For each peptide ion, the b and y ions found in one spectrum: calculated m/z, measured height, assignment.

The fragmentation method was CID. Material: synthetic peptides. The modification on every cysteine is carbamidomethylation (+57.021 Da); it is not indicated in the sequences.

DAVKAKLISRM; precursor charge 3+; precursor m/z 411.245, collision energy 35
[
[150.058,9] y1+,
[187.071,198] b2+,
[197.099,18] y3++,
[207.621,6] b4++,
[243.140,6] b5++,
[253.641,73] y4++,
[286.140,63] b3+,
[306.159,50] y2+,
[307.187,16] b6++,
[310.183,243] y5++,
[363.729,272] b7++,
[374.231,35] y6++,
[393.191,819] y3+,
[409.749,1] y7++,
[414.235,24] b4+,
[420.271,28] b8++,
[463.787,6] b9++,
[473.797,761] y8++,
[485.272,88] b5+,
[506.276,677] y4+,
[523.331,999] y9++,
[541.838,59] b10++,
[558.850,65] y10++,
[613.367,224] b6+,
[619.360,207] y5+,
[726.451,28] b7+,
[747.455,18] y6+,
[818.492,38] y7+,
[839.535,1] b8+,
[926.567,1] b9+,
[946.587,1] y8+
]

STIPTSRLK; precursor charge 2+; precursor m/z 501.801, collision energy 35
[
[147.113,4] y1+,
[189.087,39] b2+,
[252.169,1] y4++,
[260.197,9] y2+,
[302.171,14] b3+,
[351.219,425] y6++,
[372.206,5] b7++,
[399.224,11] b4+,
[407.761,241] y7++,
[416.298,20] y3+,
[428.748,6] b8++,
[458.285,9] y8++,
[500.271,1] b5+,
[503.330,1] y4+,
[587.304,4] b6+,
[604.378,49] y5+,
[701.430,999] y6+,
[743.405,12] b7+,
[814.515,27] y7+,
[856.489,24] b8+,
[915.562,1] y8+
]

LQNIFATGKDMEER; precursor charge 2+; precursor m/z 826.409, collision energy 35
[
[242.150,73] b2+,
[304.162,192] y2+,
[356.193,222] b3+,
[432.698,1] y7++,
[433.204,33] y3+,
[469.277,114] b4+,
[483.221,12] y8++,
[487.277,16] b9++,
[518.740,8] y9++,
[564.245,327] y4+,
[592.274,82] y10++,
[610.311,7] b11++,
[616.345,61] b5+,
[648.816,84] y11++,
[679.272,232] y5+,
[687.382,54] b6+,
[705.838,576] y12++,
[739.353,10] b13++,
[788.430,49] b7+,
[807.367,101] y6+,
[845.452,19] b8+,
[864.388,448] y7+,
[965.436,565] y8+,
[973.547,34] b9+,
[1036.473,670] y9+,
[1088.573,214] b10+,
[1183.541,999] y10+,
[1219.614,27] b11+,
[1296.625,113] y11+,
[1348.657,166] b12+,
[1410.668,176] y12+,
[1477.699,45] b13+,
[1538.727,1] y13+
]